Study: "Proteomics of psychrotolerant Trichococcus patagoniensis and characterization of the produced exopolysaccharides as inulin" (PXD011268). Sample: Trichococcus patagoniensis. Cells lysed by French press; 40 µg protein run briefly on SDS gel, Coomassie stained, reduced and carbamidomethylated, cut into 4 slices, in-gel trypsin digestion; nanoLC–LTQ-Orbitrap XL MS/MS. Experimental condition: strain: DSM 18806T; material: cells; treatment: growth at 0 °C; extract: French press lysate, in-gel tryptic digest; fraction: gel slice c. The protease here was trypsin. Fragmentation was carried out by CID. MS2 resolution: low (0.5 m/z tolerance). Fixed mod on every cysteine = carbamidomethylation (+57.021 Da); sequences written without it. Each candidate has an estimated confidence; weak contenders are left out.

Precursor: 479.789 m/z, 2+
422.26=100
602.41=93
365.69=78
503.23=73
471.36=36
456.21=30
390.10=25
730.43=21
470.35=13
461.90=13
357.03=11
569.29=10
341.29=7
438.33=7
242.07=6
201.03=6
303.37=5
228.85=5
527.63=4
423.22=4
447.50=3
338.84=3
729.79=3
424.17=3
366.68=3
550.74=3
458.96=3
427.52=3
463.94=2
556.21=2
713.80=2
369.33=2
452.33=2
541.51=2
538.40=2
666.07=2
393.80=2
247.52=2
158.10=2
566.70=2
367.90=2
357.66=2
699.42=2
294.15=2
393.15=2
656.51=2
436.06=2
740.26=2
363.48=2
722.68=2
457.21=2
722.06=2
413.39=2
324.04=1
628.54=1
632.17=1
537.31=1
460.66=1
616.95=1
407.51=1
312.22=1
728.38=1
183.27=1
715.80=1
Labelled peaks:
y3	390.10
y4	503.23
y5	602.41
y6	730.43
y6++	365.69
y7++	422.26
b3	357.03
b4	456.21
b5	569.29
b4-H2O	438.33
a2	201.03
b4 M+1	457.21
ID: DIKVLSQR
ID confidence: 0.99
Matched intensity: 72%
Cleavages seen: 5 of 7
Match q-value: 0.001
Organism: Trichococcus patagoniensis
Observed mass: 957.563 Da
Residues the ladder does not order: S6-R8